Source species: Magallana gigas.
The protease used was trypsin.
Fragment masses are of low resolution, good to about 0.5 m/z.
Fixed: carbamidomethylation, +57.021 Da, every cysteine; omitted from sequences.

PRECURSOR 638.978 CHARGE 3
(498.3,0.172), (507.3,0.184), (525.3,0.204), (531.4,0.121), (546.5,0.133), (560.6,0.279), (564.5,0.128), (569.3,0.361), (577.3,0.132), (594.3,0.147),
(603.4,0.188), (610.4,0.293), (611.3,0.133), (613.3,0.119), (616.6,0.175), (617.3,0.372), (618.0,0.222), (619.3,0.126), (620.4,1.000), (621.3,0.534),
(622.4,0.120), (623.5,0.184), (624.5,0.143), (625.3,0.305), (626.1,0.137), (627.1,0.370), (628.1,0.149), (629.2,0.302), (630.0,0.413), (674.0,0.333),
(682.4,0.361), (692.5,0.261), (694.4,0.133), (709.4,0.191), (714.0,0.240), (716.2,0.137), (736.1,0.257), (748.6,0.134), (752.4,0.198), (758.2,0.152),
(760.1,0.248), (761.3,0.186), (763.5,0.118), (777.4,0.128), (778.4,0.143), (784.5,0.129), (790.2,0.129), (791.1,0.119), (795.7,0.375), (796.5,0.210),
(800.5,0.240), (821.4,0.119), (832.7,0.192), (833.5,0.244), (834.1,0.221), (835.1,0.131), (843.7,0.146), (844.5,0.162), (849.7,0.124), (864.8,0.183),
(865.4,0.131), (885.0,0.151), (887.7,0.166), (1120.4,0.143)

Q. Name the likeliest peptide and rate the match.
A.
1. DLECMKDDIILATYSK, probability 99%

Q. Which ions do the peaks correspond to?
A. 498.3 = y4, 569.3 = y5, 617.3 = b10++, 674.0 = b11++, 682.4 = y6, 709.4 = b12++, 760.1 = b13++, 777.4 = b6 or y7-H2O, 795.7 = y7, 796.5 = y7 iso1, 885.0 = b15++, 1120.4 = b9

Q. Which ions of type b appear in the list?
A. b9, b10, b11, b12, b13 and b15.